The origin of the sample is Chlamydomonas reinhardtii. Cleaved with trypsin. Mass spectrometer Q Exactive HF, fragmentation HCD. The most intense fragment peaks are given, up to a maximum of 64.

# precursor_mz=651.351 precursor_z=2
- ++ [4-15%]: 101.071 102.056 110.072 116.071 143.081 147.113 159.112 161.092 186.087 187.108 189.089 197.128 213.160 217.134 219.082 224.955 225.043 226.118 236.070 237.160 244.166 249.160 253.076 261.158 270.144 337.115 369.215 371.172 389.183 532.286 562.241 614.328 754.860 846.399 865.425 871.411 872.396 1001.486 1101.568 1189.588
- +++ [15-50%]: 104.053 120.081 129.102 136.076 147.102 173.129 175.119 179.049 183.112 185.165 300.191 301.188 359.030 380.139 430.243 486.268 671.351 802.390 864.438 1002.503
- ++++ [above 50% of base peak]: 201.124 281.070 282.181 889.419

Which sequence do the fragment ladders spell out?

The neutral mass calculated from the precursor m/z 651.351 and charge 2+ is 1300.687 Da.

Starting from water plus a proton (19.018), the y series reads from the C-terminus:
y1 147.113: +128.095 = K
y2 244.166: +97.053 = P
y3 301.188: +57.022 = G
y5 486.268: +185.080 = a gap that may be A + N, or G + Q (this step gives no order)
y6 614.328: +128.060 = Q
y7 671.351: +57.023 = G
y8 802.390: +131.039 = M
y9 889.419: +87.029 = S
y10 1002.503: +113.084 = L/I
y11 1101.568: +99.065 = V
Remainder from the last y ion to MH+: 200.13 = a gap that may be L/I + S, or T + V (this step gives no order)

b ladder as read from the N-terminus, with a proton (1.007) as the base:
b2 201.124: +200.117 = a gap that may be L/I + S, or T + V (this step gives no order)
b3 300.191: +99.067 = V

These steps get as far as {200.117}VLSMGQ{185.080}GPK, leaving the gaps open. I and L are not distinguished.

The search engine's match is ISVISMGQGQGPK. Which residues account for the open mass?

200.117: IS, 200.116 by calculation
185.080: GQ, 185.080 by calculation
The peptide's calculated mass is 1300.681 Da.

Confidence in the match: 0.99
Annotated peaks: y9 at 889.419, b3-H2O at 282.181, b2 at 201.124, y7 at 671.351, y3 at 301.188, y10 at 1002.503, b3 at 300.191, y8 at 802.390, a2 at 173.129, y5 at 486.268, int(VI-CO) at 185.165, b2-H2O at 183.112, y1-H2O at 129.102, imm M at 104.053, int(SV) at 187.108, y1 at 147.113, int(ISMG) at 389.183, y2 at 244.166, y9-NH3 at 872.396, int(SV-CO) at 159.112, imm Q at 101.071, int(VI) at 213.160, y9-H2O at 871.411, y6 at 614.328, int(SM) at 219.082, y11 at 1101.568, int(GQ) at 186.087